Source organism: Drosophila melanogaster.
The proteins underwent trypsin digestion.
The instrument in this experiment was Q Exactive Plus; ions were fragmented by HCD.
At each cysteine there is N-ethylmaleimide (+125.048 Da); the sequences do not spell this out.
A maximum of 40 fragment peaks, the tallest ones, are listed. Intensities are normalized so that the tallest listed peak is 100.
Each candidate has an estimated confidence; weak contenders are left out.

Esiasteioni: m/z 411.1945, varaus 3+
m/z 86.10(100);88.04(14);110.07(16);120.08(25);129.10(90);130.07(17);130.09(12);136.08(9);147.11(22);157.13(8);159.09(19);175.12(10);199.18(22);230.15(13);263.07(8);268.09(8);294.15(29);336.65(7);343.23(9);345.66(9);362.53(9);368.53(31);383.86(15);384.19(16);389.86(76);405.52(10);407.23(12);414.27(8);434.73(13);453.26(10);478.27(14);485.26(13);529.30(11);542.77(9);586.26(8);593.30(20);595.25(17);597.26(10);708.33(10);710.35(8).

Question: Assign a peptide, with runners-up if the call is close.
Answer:
1) M[Oxidation]DTFKDAIM[Oxidation]K, high

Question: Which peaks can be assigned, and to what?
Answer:
| m/z | ion |
|---|---|
| 147.11 | y1 +K |
| 294.15 | y2 +M[Oxidation] |
| 407.23 | y3 +I |
| 478.27 | y4 +A |
| 593.30 | y5 +D |
| 434.73 | y7^2 +FK |
| 485.26 | y8^2 +T |
| 542.77 | y9^2 +D |
| 263.07 | b2 +M[Oxidation]D |
| 129.10 | y1-H2O |
| 130.09 | y1-NH3 |
| 230.15 | y2-CH4SO |
| 343.23 | y3-CH4SO |
| 414.27 | y4-CH4SO |
| 529.30 | y5-CH4SO |
| 453.26 | y8-CH4SO^2 |
| 389.86 | prec-CH4SO^3 |
| 405.52 | prec-NH3^3 |
| 86.10 | Imm-L/I |
| 88.04 | Imm-D |
| 120.08 | Imm-F |